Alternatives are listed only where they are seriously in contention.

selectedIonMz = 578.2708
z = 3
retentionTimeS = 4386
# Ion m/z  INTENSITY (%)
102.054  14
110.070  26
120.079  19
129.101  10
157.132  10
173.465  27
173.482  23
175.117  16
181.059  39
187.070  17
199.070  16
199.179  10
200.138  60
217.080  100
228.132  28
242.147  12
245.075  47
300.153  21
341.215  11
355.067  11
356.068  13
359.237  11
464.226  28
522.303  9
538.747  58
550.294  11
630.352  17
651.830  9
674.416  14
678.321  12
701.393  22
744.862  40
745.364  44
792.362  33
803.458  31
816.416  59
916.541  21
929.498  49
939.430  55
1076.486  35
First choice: DEGELIHFNVDSAMR
Certainty: almost certain
Modified residues: none | Molecular formula: C73H113N21O26S | Calculated mass: 1731.7886 Da | Error: +1.1 ppm | Explained intensity: 53% | Bond coverage: 8 of 14 | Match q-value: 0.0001
Peak labels: 175.117 [y1] | 464.226 [y4] | 678.321 [y6] | 792.362 [y7] | 939.430 [y8] | 1076.486 [y9] | 538.747 [y9(2+)] | 651.830 [y11(2+)] | 744.862 [y13(2+)] | 245.075 [b2] | 217.080 [a2] | 187.070 [int(EG)] | 300.153 [int(GEL)] | 102.054 [Imm-E] | 110.070 [Imm-H] | 120.079 [Imm-F] | 745.364 [y13(2+) 13C]

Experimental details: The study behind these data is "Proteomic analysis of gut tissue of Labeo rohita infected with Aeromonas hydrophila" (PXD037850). The sample comes from Labeo rohita. Conditions of this sample: material: intestine tissue; treatment: vehicle (PBS injection); time: 48 hours post infection. Digest: trypsin. These are HCD spectra acquired on Orbitrap Fusion.